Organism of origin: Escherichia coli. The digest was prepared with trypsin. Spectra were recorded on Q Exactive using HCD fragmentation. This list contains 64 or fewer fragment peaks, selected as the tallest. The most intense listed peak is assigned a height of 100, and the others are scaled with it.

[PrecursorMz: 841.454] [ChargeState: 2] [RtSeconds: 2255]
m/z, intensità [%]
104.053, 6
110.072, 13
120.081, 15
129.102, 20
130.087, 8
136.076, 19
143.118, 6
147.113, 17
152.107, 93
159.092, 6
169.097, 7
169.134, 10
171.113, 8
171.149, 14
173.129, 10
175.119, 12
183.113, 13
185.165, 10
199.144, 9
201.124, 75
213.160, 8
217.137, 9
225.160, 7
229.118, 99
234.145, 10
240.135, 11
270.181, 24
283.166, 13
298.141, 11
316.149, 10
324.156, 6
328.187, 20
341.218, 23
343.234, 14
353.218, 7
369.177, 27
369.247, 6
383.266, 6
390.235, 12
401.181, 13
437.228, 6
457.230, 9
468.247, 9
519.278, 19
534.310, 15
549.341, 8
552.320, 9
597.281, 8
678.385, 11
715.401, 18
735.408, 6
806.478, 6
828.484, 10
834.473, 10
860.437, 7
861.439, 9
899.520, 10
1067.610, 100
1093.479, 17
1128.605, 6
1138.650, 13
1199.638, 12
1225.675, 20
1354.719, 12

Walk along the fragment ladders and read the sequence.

The 2+ precursor ion, m/z 841.454, has neutral mass 1680.893 Da.

The y series is read from the C-terminus and starts from water plus a proton (19.018):
y1 147.113: +128.095 = K
y2 234.145: +87.032 = S
y? 390.235: +156.090 = a gap that may be R, or G + V (this step gives no order)
y? 519.278: +129.043 = E
y? 715.401: +196.123 = a gap that may be P + V (this step gives no order)
y? 828.484: +113.083 = L/I
y? 899.520: +71.036 = A
y? 1067.610: +168.090 = a gap that may be A + P (this step gives no order)
y? 1138.650: +71.040 = A
y? 1225.675: +87.025 = S
y? 1354.719: +129.044 = E
Going from the last y ion to the whole peptide (MH+): 327.18 = an unassigned stretch

b series, reading in from the N-terminus, initial value a proton (1.007):
b2 229.118: +228.111 = a gap that may be D + L/I, or E + V, or M + P (this step gives no order)
b3 328.187: +99.069 = V
b4 457.230: +129.043 = E

Putting the steps together: [228.111]VESA[168.090]AL[196.123]E[156.090]SK. This is not a full sequence. Read L as L or I.

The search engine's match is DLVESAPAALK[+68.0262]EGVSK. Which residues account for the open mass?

228.111: DL, 228.111 by calculation
168.090: PA, 168.090 by calculation
196.123: K[+68.0262], 196.121 by calculation
156.090: GV, 156.090 by calculation
Peptide mass: 1680.893 Da (calculated).

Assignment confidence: very high, 99%
Matched peaks:
y10 1067.610
b2 229.118
a2 201.124
y12 1225.675
b3 328.187
y1-H2O 129.102
y5 519.278
y6 715.401
y1 147.113
y10++ 534.310
y11 1138.650
y4 390.235
y13 1354.719
internal APA 240.135
internal VES-H2O 298.141
internal PAALK[+68.0262]E 678.385
y8 899.520
y2 234.145
internal VES 316.149
y7 828.484
internal LV-CO 185.165
b4 457.230
internal PAALK[+68.0262] 549.341
internal LV 213.160
y1-NH3 130.087
internal AP 169.097
internal PAAL 353.218